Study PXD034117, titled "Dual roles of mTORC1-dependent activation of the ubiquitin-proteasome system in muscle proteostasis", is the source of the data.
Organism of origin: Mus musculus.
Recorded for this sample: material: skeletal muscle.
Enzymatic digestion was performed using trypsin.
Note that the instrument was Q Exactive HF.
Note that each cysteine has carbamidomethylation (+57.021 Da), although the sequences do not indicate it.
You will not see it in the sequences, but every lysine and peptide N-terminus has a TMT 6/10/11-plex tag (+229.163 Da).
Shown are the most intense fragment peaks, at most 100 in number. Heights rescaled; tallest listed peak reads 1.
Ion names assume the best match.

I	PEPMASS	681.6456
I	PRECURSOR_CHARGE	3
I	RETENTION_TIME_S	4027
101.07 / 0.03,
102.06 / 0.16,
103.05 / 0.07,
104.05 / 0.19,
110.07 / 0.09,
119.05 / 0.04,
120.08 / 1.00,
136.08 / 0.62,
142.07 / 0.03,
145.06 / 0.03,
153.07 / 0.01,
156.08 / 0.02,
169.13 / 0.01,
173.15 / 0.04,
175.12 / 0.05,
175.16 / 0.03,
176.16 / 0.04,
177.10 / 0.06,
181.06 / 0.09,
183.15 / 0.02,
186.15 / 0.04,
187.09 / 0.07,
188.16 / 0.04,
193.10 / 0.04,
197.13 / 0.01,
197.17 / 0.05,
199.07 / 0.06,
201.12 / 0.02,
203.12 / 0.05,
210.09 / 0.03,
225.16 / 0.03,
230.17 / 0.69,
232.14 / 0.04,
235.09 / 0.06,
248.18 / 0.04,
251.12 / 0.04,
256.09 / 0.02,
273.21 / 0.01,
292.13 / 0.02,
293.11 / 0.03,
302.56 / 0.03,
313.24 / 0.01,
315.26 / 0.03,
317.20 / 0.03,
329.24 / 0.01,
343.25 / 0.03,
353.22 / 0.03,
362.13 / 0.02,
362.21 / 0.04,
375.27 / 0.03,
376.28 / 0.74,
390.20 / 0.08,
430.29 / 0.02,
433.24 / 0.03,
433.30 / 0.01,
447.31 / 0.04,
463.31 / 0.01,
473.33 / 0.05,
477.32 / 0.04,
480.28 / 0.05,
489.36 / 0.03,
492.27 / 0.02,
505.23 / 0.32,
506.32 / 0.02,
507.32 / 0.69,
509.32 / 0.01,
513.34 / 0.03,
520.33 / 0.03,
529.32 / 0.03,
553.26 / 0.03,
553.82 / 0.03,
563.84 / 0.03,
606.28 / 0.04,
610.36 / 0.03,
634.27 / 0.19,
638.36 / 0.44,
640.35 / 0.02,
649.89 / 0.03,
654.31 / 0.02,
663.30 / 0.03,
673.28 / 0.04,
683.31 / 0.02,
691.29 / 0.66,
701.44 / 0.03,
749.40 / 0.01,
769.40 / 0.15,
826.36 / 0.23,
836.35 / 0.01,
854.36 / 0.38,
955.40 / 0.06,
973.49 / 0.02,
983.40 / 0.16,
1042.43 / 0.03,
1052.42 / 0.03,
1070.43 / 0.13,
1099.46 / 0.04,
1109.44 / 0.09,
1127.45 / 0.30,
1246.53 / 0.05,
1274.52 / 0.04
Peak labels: 376.28 (y1), 507.32 (y2), 638.36 (y3), 769.40 (y4), 973.49 (y6), 390.20 (b1), 505.23 (b2), 634.27 (b3), 691.29 (b4), 854.36 (b5), 983.40 (b6), 1070.43 (b7), 1127.45 (b8), 1274.52 (b9), 673.28 (b4-H2O), 836.35 (b5-H2O), 1052.42 (b7-H2O), 1109.44 (b8-H2O), 362.21 (a1), 606.28 (a3), 663.30 (a4), 826.36 (a5), 955.40 (a6), 1042.43 (a7), 1099.46 (a8), 1246.53 (a9), 145.06 (int. SG), 292.13 (int. SGF), 293.11 (int. YE), 102.06 (imm E), 104.05 (imm M), 120.08 (imm F), 136.08 (imm Y), 230.17 (intact tag)
Matches: {"CDEGYESGFMMMK": "99%"}
Modifications: only the fixed ones | Elemental formula: C81[13C]8H137N17[15N]2O27S4 | Calculated monoisotopic mass: 2041.9023 Da | Precursor mass error: +6.2 ppm | Matched intensity: 78% | Source protein: Fibrillin-1 (Fbn1, Q61554) | Position in protein: 1099-1111 | Species: Mus musculus | Observed mass: 2041.915 Da | Stretches of unproven order: none